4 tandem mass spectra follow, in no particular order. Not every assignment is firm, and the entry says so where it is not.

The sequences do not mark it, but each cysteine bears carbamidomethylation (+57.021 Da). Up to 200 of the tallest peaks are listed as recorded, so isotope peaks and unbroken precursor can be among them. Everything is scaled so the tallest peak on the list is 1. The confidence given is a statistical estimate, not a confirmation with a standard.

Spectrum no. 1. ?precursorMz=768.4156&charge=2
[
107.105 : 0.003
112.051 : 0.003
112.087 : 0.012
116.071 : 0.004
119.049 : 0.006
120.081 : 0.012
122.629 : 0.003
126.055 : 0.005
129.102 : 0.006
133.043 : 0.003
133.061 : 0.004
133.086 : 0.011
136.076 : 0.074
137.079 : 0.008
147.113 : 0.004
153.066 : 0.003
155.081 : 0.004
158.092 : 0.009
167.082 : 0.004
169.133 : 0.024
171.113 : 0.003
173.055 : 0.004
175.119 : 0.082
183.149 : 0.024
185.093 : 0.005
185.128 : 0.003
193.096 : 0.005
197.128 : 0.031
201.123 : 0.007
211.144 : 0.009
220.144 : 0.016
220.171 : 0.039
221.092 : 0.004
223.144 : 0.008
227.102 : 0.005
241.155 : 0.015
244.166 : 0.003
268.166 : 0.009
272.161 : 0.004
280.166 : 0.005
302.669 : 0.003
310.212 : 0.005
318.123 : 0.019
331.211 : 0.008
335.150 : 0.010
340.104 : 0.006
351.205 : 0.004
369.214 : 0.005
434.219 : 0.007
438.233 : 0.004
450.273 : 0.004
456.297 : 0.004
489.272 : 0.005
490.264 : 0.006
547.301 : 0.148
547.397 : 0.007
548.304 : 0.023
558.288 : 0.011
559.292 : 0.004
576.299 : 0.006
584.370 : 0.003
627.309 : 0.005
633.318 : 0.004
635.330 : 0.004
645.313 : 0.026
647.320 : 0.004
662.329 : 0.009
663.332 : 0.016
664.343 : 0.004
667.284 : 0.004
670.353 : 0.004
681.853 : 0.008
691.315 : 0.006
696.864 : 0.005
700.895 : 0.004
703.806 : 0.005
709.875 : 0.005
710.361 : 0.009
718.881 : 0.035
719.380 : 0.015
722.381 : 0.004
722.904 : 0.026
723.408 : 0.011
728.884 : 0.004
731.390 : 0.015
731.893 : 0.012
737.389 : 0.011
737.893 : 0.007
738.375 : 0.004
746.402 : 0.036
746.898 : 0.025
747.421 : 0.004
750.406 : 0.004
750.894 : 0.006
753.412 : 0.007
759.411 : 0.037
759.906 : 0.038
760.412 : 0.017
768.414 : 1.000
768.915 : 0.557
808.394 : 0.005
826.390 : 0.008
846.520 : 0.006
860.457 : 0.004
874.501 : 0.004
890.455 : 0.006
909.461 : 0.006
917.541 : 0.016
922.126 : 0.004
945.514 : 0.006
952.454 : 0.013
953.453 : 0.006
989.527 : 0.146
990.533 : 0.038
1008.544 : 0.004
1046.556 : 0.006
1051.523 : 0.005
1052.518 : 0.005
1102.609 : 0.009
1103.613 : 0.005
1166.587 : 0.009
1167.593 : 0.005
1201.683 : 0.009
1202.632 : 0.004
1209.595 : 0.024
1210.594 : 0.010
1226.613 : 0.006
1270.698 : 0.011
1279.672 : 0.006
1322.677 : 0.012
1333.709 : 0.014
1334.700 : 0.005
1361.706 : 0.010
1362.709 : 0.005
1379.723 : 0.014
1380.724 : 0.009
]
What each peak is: no ion series assigned
ID: unknown

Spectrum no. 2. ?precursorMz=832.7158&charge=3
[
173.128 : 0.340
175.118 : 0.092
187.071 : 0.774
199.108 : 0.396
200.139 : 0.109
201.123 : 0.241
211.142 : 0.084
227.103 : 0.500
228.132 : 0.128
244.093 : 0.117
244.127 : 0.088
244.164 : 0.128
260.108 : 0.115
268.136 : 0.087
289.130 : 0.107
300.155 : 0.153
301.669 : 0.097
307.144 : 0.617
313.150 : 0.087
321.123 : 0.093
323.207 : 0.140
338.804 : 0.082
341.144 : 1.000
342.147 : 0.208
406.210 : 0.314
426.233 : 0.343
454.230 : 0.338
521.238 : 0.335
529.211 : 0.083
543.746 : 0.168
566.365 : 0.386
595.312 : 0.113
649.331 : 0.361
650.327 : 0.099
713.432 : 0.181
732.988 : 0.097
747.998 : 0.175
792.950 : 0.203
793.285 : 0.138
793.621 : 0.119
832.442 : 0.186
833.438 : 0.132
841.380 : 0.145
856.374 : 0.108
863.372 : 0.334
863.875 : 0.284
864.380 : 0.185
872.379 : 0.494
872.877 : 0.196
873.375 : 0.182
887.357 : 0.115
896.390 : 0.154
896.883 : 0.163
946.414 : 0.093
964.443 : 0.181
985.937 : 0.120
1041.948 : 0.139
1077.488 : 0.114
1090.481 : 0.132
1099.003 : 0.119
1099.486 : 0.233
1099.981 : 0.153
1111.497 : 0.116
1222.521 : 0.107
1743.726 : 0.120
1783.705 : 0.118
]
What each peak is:
  341.144 int. PEN
  187.071 b2
  307.144 y2
  872.379 y15 2+
  649.331 y5
  454.230 int. IPEN
  521.238 y4
  863.372 y15-H2O 2+
  406.210 y3
  863.875 y15-H2O 2+ 13C
  342.147 int. PEN 13C
  872.877 y15 2+ 13C
  864.380 y15-H2O 2+ 13C2
  873.375 y15 2+ 13C2
  964.443 y8
  300.155 b3
  1041.948 y18-NH3 2+
  1090.481 y19-NH3 2+
  1743.726 y15
  985.937 y17 2+
  1099.003 y19 2+
  1111.497 y9
  289.130 y2-H2O
  946.414 y8-H2O
ID: DAIPENLPPLTADFAEDKDVCK and a calcium ion in place of two protons (+37.947 Da), position not fixed by the fragments
ID confidence: 0.40
Other possibilities: nothing close

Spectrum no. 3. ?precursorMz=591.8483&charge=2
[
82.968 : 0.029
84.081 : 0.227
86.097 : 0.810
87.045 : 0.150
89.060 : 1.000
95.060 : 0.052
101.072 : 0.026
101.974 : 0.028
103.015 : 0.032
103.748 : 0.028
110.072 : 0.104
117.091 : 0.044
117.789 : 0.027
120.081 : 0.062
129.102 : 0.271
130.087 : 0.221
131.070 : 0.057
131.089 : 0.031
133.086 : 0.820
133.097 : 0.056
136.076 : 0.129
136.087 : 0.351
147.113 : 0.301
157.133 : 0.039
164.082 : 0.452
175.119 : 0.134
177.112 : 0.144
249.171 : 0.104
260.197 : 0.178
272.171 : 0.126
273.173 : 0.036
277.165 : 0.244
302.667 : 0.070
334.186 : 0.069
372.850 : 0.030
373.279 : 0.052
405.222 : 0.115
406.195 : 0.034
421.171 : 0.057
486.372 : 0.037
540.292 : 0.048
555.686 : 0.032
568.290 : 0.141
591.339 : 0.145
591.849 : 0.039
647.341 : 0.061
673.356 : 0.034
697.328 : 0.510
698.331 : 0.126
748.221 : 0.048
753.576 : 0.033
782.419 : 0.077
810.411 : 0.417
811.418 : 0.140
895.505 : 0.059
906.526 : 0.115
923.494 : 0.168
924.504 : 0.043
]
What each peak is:
  86.097 immonium L/I
  697.328 b6
  164.082 b1
  810.411 b7
  136.087 a1
  147.113 y1
  129.102 y1-H2O
  277.165 b2
  84.081 immonium K-NH3
  130.087 y1-NH3
  260.197 y2
  923.494 b8
  568.290 b5
  811.418 b7 13C
  136.076 immonium Y
  698.331 b6 13C
  906.526 y8
  405.222 b4
  249.171 a2
  110.072 immonium H
  782.419 a7
  334.186 b3
  895.505 a8
  421.171 int. GAYE
  373.279 y3
  540.292 a5
  924.504 b8 13C
  591.849 precursor 2+
  406.195 int. YEL
  131.089 y1-NH3 13C
ID: (+26.02)-HLGAYELLLK
ID confidence: 0.90
Other possibilities: nothing close
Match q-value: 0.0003

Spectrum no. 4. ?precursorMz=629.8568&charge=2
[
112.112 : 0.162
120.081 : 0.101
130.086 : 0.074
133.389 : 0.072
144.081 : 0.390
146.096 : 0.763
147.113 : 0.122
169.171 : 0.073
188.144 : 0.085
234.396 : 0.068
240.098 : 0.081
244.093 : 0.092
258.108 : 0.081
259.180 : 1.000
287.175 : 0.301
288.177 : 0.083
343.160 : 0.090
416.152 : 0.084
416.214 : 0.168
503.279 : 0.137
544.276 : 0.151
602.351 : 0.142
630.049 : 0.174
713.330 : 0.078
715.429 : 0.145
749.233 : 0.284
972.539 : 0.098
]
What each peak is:
  259.180 a2
  287.175 b2
  416.214 b3
  112.112 a1
  544.276 b4
  715.429 y6
  602.351 y5
  503.279 y4
  147.113 y1
  120.081 immonium F
  972.539 y8
  244.093 int. DQ
  343.160 int. VDQ
  288.177 b2 13C
  240.098 int. EQ-H2O
  258.108 int. EQ
  130.086 y1-NH3
ID: (+26.02)-LFEQIVDQIK
ID confidence: 0.90
Other possibilities: nothing close
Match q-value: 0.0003

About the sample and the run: organism=Plasmodium falciparum 3D7. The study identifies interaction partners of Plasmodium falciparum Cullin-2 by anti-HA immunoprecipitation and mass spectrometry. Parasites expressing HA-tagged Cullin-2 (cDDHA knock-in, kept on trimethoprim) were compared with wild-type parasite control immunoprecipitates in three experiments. Sample details: material: asexual blood-stage parasites (saponin-isolated); genotype: PfCullin-2-cDDHA knock-in (HA-tagged); treatment: bait PfCullin-2-HA; extract: anti-HA immunoprecipitate. The proteins were cleaved with trypsin. The peptide ions were fragmented by HCD; the mass spectrometer was Q Exactive HF.